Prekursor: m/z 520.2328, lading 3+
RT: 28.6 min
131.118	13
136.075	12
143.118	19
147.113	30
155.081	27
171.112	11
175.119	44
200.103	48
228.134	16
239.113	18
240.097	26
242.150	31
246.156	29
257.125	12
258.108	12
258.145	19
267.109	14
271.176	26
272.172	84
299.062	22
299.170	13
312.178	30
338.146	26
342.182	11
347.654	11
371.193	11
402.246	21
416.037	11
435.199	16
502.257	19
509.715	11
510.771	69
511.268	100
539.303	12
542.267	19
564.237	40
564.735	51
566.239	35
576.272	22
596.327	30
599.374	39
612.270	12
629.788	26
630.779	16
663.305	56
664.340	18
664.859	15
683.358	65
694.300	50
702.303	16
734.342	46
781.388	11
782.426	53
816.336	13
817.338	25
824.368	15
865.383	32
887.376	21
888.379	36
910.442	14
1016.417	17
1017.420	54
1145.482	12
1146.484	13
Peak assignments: 663.305 = y6; 694.300 = b6; 734.342 = y7; 175.119 = y1; 566.239 = b5; 865.383 = y8; 246.156 = y2; 338.146 = b3; 576.272 = y5; 239.113 = a2; 435.199 = b4; 702.303 = y13-H2O 2+; 267.109 = b2; 347.654 = b6 2+
What it could be:
1. HEAPMQMASSQDAR, secure
Mods: none
Monoisotopic mass: 1557.6664 Da
Explained intensity: 24%
Bonds covered: 10 of 13
Residues the ladder does not order: H1-E2, S10-D12
Likely also present: AGAVLQEANC(cam)TEHR, 3+, precursor 519.25. Ions: 200.103 = b3; 299.170 = b4; 312.178 = y2; 542.267 = y4; 816.336 = y6; 887.376 = y7; 1016.417 = y8

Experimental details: Sample origin: Zalophus californianus. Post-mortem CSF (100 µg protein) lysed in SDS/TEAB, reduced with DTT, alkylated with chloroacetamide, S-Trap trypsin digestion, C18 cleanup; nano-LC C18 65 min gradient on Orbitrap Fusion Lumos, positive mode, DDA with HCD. Conditions of this sample: material: cerebrospinal fluid; setting: stranded animals in rehabilitation, collected post-mortem. The enzyme used for digestion was trypsin. Instrument | Orbitrap Fusion Lumos.